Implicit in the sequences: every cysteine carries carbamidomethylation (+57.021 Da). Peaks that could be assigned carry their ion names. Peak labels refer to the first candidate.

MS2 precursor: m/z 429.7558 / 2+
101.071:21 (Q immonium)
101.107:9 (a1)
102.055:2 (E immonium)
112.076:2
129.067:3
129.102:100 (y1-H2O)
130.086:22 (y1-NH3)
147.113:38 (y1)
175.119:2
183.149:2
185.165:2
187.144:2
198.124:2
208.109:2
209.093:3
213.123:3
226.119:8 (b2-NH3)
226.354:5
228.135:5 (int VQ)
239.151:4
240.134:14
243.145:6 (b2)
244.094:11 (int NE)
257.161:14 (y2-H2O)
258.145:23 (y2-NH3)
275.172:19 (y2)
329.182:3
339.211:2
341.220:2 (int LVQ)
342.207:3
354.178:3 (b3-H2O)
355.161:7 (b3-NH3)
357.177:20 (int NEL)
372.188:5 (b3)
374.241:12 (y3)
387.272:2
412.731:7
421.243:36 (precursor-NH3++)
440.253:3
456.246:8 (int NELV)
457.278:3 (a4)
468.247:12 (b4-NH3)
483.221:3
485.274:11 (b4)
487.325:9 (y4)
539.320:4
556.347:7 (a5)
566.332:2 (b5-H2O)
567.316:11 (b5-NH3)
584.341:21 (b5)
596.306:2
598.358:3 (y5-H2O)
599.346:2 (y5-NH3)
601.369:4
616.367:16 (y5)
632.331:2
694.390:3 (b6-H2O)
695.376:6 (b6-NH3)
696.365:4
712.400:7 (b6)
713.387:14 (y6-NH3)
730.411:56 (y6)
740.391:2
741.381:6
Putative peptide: KNELVQK (0.99)
PTMs: none; Formula: C37H67N11O12; Calculated mass: 857.4971 Da; Mass error: -0.0 ppm; Matched intensity: 86%; Backbone bonds with an ion: 6 of 6; Measured neutral mass: 857.497 Da; Residues the ladder does not order: none

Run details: The sample was sourced from Homo sapiens. Sample details: strain: MCF7; material: cells; extract: pan-14-3-3 immunoprecipitation. The proteins underwent trypsin digestion. The peptide ions were fragmented by HCD; the mass spectrometer was Orbitrap Exploris 480.